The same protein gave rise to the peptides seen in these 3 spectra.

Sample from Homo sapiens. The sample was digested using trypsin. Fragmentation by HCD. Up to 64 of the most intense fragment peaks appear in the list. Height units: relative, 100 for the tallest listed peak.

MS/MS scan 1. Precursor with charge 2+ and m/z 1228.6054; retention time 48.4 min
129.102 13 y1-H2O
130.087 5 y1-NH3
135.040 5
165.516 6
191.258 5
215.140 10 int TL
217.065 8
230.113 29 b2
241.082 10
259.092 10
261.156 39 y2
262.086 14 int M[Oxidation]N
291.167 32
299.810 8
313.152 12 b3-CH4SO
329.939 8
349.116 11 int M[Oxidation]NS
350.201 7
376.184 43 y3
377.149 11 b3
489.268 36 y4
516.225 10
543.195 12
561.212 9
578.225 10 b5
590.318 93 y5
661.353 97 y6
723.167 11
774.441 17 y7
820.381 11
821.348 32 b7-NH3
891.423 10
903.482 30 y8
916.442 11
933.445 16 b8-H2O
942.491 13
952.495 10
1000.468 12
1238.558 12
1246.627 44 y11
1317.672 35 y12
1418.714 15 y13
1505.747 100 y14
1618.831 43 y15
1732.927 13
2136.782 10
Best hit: TQM[Oxidation]NSFLLSTASQQEIATLDNK - confident

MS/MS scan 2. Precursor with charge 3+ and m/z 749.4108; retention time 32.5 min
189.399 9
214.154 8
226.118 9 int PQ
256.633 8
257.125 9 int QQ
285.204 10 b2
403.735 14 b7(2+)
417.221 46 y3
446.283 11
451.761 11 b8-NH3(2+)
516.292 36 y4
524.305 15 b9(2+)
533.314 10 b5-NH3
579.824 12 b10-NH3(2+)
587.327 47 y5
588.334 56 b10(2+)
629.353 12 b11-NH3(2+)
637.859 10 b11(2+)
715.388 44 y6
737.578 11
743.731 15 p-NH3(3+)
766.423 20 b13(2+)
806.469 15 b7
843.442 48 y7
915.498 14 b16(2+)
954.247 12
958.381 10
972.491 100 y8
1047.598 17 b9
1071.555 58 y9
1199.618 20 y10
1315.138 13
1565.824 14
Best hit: KRPAPQQIQQVQ[Deamidated]QQAVQNR - confident

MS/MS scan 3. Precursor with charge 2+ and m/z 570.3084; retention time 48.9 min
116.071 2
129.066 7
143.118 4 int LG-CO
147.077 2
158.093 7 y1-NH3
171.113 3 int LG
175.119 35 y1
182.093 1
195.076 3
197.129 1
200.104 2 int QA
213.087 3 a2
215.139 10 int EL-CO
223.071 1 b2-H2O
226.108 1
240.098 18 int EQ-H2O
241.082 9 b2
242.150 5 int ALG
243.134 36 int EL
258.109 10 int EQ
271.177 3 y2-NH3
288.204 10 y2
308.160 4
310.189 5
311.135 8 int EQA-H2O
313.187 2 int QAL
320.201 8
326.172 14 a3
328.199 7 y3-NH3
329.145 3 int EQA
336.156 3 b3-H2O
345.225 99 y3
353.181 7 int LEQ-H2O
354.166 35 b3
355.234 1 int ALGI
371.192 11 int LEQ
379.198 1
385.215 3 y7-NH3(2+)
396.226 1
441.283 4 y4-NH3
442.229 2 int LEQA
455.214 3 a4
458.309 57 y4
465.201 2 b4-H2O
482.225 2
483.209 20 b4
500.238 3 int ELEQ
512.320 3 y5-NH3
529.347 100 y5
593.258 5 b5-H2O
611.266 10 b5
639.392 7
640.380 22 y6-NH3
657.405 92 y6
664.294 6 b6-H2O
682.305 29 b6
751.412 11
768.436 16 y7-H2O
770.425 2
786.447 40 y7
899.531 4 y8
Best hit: [Gln->pyro-Glu]-QELEQALGIR - confident

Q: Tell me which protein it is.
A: SWI/SNF-related matrix-associated actin-dependent regulator of chromatin subfamily D member 1 (SMARCD1, Q96GM5).

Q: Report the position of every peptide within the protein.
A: KRPAPQQIQQVQQQAVQNR (101-119), TQMNSFLLSTASQQEIATLDNK (402-423), QELEQALGIR (504-513).

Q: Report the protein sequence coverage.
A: Coverage = 51/515 residues = 10%.